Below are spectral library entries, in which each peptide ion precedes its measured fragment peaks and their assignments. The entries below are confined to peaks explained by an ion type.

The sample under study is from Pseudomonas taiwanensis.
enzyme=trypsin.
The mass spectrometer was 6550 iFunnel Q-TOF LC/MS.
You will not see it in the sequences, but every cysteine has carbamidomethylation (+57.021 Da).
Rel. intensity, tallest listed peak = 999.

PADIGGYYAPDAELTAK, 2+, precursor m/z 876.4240
70.064,"602" <imm P>
86.096,"80" <imm L/I>
129.101,"64" <y1-18>
130.085,"72" <y1-17>
136.076,"115" <imm Y>
141.103,"84" <a2>
147.113,"79" <y1>
169.097,"225" <b2>
218.149,"124" <y2>
229.118,"70" <internal-DI>
284.124,"999" <b3>
319.198,"97" <y3>
397.208,"293" <b4>
414.274,"59" <y4-18>
454.230,"112" <b5>
632.362,"50" <y6>
819.366,"69" <b8-18>
837.378,"84" <b8>
844.440,"496" <y8>
867.417,"76" <precursor-18^2>
890.410,"55" <b9-18>
908.415,"197" <b9>
915.480,"270" <y9>
1078.543,"277" <y10>
1241.615,"49" <y11>
1298.638,"81" <y12>
1355.656,"238" <y13>
Confidence: high